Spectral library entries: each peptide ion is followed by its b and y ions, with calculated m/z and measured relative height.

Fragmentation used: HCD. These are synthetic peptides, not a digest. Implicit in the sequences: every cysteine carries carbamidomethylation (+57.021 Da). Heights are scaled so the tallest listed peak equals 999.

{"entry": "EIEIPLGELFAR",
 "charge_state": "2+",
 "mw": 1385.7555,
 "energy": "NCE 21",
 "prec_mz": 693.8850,
 "ions": [[243.134, 71, "b2"], [246.156, 26, "y2"], [372.177, 320, "b3"], [451.758, 144, "y8²⁺"], [485.261, 208, "b4"], [506.309, 22, "y4"], [508.300, 45, "y9²⁺"], [572.822, 29, "y10²⁺"], [692.373, 56, "y6"], [902.509, 999, "y8"], [1015.594, 70, "y9"], [1144.636, 89, "y10"]]}

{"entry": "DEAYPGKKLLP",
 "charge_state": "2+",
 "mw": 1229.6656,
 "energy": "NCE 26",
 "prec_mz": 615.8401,
 "ions": [[116.071, 651, "y1"], [229.155, 106, "y2"], [245.077, 357, "b2"], [316.114, 999, "b3"], [376.755, 73, "y7²⁺"], [458.287, 101, "y8²⁺"], [479.177, 184, "b4"], [493.805, 139, "y9²⁺"], [558.308, 516, "b10²⁺"], [752.503, 561, "y7"], [986.603, 96, "y9"], [1002.525, 78, "b9"], [1115.609, 407, "b10"]]}

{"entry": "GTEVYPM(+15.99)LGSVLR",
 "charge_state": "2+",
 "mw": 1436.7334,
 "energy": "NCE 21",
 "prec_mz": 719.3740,
 "ions": [[159.076, 26, "b2"], [175.119, 24, "y1"], [288.119, 153, "b3"], [288.203, 20, "y2"], [387.187, 284, "b4"], [387.271, 9, "y3"], [444.752, 165, "y8²⁺"], [474.303, 15, "y4"], [526.284, 159, "y9²⁺"], [531.325, 56, "y5"], [550.251, 322, "b5"], [575.818, 41, "y10²⁺"], [640.339, 77, "y11²⁺"], [644.409, 19, "y6"], [647.304, 11, "b6"], [791.444, 18, "y7"], [794.339, 12, "b7"], [888.497, 999, "y8"], [907.423, 32, "b8"], [964.444, 13, "b9"], [1051.560, 404, "y9"], [1150.629, 83, "y10"], [1263.629, 9, "b12"], [1279.672, 16, "y11"]]}

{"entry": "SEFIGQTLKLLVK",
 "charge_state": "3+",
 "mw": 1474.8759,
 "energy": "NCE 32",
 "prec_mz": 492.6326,
 "ions": [[147.113, 294, "y1"], [217.082, 870, "b2"], [246.181, 173, "y2"], [359.265, 69, "y3"], [364.150, 140, "b3"], [407.792, 64, "y7²⁺"], [471.821, 59, "y8²⁺"], [472.349, 109, "y4"], [500.332, 999, "y9²⁺"], [556.874, 590, "y10²⁺"], [600.444, 136, "y5"], [630.408, 650, "y11²⁺"], [694.929, 26, "y12²⁺"], [713.528, 137, "y6"], [814.576, 316, "y7"], [942.635, 48, "y8"], [999.656, 619, "y9"], [1112.740, 27, "y10"], [1117.625, 6, "b10"]]}

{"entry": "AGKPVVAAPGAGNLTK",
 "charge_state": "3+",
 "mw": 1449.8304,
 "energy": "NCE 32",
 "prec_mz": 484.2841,
 "ions": [[129.066, 6, "b2"], [147.113, 68, "y1"], [248.160, 60, "y2"], [257.161, 30, "b3"], [276.679, 19, "b6²⁺"], [312.197, 65, "b7²⁺"], [347.716, 11, "b8²⁺"], [354.214, 8, "b4"], [361.245, 26, "y3"], [379.214, 999, "y8²⁺"], [414.732, 16, "y9²⁺"], [450.251, 4, "y10²⁺"], [453.282, 111, "b5"], [475.287, 19, "y4"], [532.309, 84, "y5"], [552.350, 221, "b6"], [603.346, 116, "y6"], [623.388, 363, "b7"], [660.367, 477, "y7"], [694.425, 208, "b8"], [757.420, 521, "y8"], [828.457, 25, "y9"], [848.499, 11, "b10"], [899.495, 13, "y10"]]}

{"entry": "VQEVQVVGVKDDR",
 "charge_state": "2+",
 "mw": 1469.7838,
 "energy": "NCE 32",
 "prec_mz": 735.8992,
 "ions": [[175.119, 379, "y1"], [228.134, 811, "b2"], [290.146, 573, "y2"], [357.177, 999, "b3"], [394.717, 19, "y7²⁺"], [405.173, 133, "y3"], [444.251, 33, "y8²⁺"], [456.245, 330, "b4"], [508.280, 61, "y9²⁺"], [533.268, 210, "y4"], [557.814, 111, "y10²⁺"], [584.304, 174, "b5"], [622.336, 161, "y11²⁺"], [632.336, 73, "y5"], [683.372, 157, "b6"], [686.365, 151, "y12²⁺"], [689.358, 845, "y6"], [782.441, 34, "b7"], [788.426, 863, "y7"], [839.462, 42, "b8"], [887.495, 570, "y8"], [1015.553, 730, "y9"], [1114.621, 382, "y10"], [1181.652, 94, "b11"], [1243.664, 581, "y11"]]}

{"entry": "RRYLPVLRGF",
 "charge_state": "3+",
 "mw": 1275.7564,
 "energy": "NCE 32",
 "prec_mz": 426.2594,
 "ions": [[157.108, 258, "b2²⁺"], [166.086, 429, "y1"], [223.108, 109, "y2"], [238.640, 206, "b3²⁺"], [295.182, 135, "b4²⁺"], [296.184, 98, "y5²⁺"], [313.210, 55, "b2"], [343.708, 75, "b5²⁺"], [344.711, 255, "y6²⁺"], [393.243, 387, "b6²⁺"], [449.785, 141, "b7²⁺"], [476.273, 58, "b3"], [492.293, 542, "y4"], [591.361, 457, "y5"], [688.414, 999, "y6"], [964.561, 94, "y8"]]}

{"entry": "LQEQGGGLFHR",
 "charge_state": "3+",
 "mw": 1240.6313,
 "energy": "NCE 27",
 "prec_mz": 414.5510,
 "ions": [[156.593, 18, "y2²⁺"], [175.119, 312, "y1"], [230.127, 84, "y3²⁺"], [242.150, 456, "b2"], [286.669, 53, "y4²⁺"], [312.178, 357, "y2"], [315.180, 70, "y5²⁺"], [343.690, 91, "y6²⁺"], [371.193, 165, "b3"], [372.201, 401, "y7²⁺"], [436.230, 164, "y8²⁺"], [459.246, 544, "y3"], [499.251, 23, "b4"], [500.752, 419, "y9²⁺"], [556.273, 999, "b5"], [564.781, 275, "y10²⁺"], [629.352, 87, "y5"], [670.315, 40, "b7"], [686.373, 96, "y6"], [743.395, 352, "y7"], [871.453, 42, "y8"]]}

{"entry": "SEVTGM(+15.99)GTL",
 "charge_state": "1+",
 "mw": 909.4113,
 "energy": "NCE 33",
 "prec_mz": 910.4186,
 "ions": [[132.102, 88, "y1"], [217.082, 999, "b2"], [233.150, 143, "y2"], [290.171, 188, "y3"], [316.150, 448, "b3"], [417.198, 328, "b4"], [437.206, 301, "y4"], [474.219, 327, "b5"], [494.228, 364, "y5"], [595.276, 390, "y6"], [621.255, 165, "b6"], [678.276, 55, "b7"], [694.344, 97, "y7"], [779.324, 70, "b8"]]}

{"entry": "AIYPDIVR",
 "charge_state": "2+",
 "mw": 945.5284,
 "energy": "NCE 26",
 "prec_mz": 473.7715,
 "ions": [[175.119, 21, "y1"], [185.128, 293, "b2"], [274.187, 13, "y2"], [300.179, 321, "y5²⁺"], [348.192, 45, "b3"], [381.711, 496, "y6²⁺"], [387.271, 79, "y3"], [502.298, 102, "y4"], [599.351, 999, "y5"], [762.414, 587, "y6"], [875.499, 6, "y7"]]}

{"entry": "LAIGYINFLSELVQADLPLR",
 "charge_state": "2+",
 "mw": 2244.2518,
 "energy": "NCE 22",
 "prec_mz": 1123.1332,
 "ions": [[175.119, 93, "y1"], [385.256, 999, "y3"], [498.340, 428, "y4"], [518.297, 362, "b5"], [613.367, 305, "y5"], [631.381, 245, "b6"], [684.404, 503, "y6"], [745.424, 155, "b7"], [812.462, 865, "y7"], [892.493, 573, "b8"], [911.531, 433, "y8"], [974.531, 72, "y17²⁺"], [1005.577, 316, "b9"], [1024.615, 436, "y9"], [1031.073, 325, "y18²⁺"], [1092.609, 164, "b10"], [1153.658, 357, "y10"], [1221.651, 76, "b11"], [1240.690, 987, "y11"], [1334.735, 210, "b12"], [1353.774, 570, "y12"], [1433.804, 333, "b13"], [1500.842, 393, "y13"], [1561.862, 67, "b14"], [1614.885, 740, "y14"], [1632.900, 71, "b15"], [1727.969, 299, "y15"], [1747.927, 145, "b16"], [1861.011, 93, "b17"]]}

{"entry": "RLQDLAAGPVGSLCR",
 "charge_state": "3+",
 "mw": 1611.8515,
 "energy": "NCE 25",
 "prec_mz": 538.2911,
 "ions": [[175.119, 19, "y1"], [257.143, 8, "b4²⁺"], [268.136, 3, "y4²⁺"], [270.192, 4, "b2"], [296.647, 6, "y5²⁺"], [313.685, 60, "b5²⁺"], [335.150, 38, "y2"], [346.181, 12, "y6²⁺"], [349.203, 163, "b6²⁺"], [384.722, 155, "b7²⁺"], [394.708, 999, "y7²⁺"], [398.251, 10, "b3"], [413.233, 164, "b8²⁺"], [423.219, 372, "y8²⁺"], [448.234, 58, "y3"], [458.737, 60, "y9²⁺"], [461.759, 82, "b9²⁺"], [494.256, 12, "y10²⁺"], [511.293, 27, "b10²⁺"], [513.278, 134, "b4"], [535.266, 178, "y4"], [539.804, 13, "b11²⁺"], [583.320, 5, "b12²⁺"], [592.287, 943, "y5"], [626.362, 206, "b5"], [639.862, 2, "b13²⁺"], [691.356, 226, "y6"], [697.399, 496, "b6"], [768.436, 389, "b7"], [788.408, 392, "y7"], [825.458, 875, "b8"], [845.430, 202, "y8"], [916.467, 84, "y9"], [987.504, 18, "y10"], [1021.579, 6, "b10"], [1078.600, 3, "b11"]]}

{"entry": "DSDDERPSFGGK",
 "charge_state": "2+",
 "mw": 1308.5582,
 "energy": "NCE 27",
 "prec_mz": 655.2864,
 "ions": [[147.113, 156, "y1"], [203.066, 106, "b2"], [204.134, 183, "y2"], [261.156, 253, "y3"], [318.093, 62, "b3"], [374.709, 40, "y7²⁺"], [408.224, 98, "y4"], [433.120, 117, "b4"], [439.230, 673, "y8²⁺"], [495.256, 26, "y5"], [496.743, 403, "y9²⁺"], [553.723, 7, "b10²⁺"], [554.257, 185, "y10²⁺"], [562.163, 42, "b5"], [592.309, 314, "y6"], [597.773, 999, "y11²⁺"], [718.264, 256, "b6"], [748.410, 152, "y7"], [877.453, 170, "y8"], [902.349, 68, "b8"], [992.480, 85, "y9"], [1049.417, 169, "b9"], [1106.438, 173, "b10"], [1107.506, 141, "y10"], [1163.460, 216, "b11"]]}